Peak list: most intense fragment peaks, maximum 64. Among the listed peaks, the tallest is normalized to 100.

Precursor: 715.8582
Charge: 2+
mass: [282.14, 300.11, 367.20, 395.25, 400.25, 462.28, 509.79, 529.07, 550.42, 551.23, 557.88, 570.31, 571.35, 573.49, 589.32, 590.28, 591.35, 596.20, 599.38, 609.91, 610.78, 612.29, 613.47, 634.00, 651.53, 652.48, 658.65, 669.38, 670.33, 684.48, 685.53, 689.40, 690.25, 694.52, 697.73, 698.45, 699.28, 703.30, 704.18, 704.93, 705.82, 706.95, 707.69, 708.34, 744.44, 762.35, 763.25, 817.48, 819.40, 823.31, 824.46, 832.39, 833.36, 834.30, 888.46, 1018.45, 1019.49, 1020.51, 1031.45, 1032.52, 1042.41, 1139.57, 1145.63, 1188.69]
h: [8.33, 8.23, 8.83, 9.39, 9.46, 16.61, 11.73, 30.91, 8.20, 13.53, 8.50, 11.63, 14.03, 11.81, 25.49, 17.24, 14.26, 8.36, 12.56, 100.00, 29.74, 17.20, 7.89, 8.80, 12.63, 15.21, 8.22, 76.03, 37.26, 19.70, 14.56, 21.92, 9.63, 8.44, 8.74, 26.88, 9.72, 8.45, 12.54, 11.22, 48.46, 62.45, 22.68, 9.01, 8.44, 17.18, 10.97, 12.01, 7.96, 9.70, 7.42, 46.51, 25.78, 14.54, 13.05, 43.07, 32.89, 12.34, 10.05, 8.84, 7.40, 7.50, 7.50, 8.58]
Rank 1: PDSIWYGPDRPK
Match probability: 99%
Modified residues: none; Error: +2.0 ppm; Matched intensity: 48%; Backbone bonds with an ion: 7 of 11; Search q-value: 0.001; Precursor neutral mass: 1429.702 Da; Termini: one end was not made by the enzyme; Order taken from the database: P1-D2, P8-D9, R10-K12
Ion assignments: b3-H2O 282.14, b3 300.11, b4-H2O 395.25, y3 400.25, y8^2+ 509.79, b5 599.38, y10^2+ 609.91, y5 612.29, y5 isotope 613.47, y6 669.38, y6 isotope 670.33, precursor-H2O^2+ 706.95, b6 762.35, b6 isotope 763.25, b7 819.40, y7 832.39, y7 isotope 833.36, y8 1018.45, y8 isotope 1019.49, b9 1031.45

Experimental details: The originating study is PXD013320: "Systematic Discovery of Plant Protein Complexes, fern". The specimen is from Ceratopteris richardii. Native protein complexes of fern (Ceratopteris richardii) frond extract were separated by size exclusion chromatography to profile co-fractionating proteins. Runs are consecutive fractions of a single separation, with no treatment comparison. The sample: run type: fraction series; material: frond extract; extract: native extract, size exclusion chromatography. Digestion was done with trypsin. Instrument for these spectra: Orbitrap Fusion. Expect fragment mass errors of up to 0.5 m/z.